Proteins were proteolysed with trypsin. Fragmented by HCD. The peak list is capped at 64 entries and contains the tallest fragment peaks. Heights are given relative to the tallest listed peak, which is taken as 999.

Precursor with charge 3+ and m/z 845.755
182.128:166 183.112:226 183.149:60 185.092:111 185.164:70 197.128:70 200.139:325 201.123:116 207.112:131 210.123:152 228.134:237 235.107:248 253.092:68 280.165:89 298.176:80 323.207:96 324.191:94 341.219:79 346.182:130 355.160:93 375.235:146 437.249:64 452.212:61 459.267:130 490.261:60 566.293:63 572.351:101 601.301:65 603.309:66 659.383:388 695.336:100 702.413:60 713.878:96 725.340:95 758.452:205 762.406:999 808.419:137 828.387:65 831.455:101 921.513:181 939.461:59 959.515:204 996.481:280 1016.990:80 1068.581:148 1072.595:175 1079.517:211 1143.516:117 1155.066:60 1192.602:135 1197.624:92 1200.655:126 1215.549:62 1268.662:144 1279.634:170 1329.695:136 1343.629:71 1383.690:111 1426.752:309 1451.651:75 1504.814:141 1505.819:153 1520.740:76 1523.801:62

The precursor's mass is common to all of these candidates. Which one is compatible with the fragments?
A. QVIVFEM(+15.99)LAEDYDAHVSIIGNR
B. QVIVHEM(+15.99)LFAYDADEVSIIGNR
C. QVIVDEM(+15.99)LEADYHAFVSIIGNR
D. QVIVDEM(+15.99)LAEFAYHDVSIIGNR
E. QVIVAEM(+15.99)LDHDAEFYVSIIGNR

Option E.

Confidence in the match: 99%
Peak annotations:
- 200.14: a2
- 210.12: b2-H2O
- 228.13: b2
- 323.21: b3-H2O
- 324.19: b3-NH3
- 341.22: b3
- 346.18: y3
- 459.27: y4
- 572.35: y5
- 659.38: y6
- 725.34: b13-H2O^2
- 758.45: y7
- 921.51: y8
- 1068.58: y9
- 1197.62: y10
- 1268.66: y11
- 1383.69: y12
- 1520.74: y13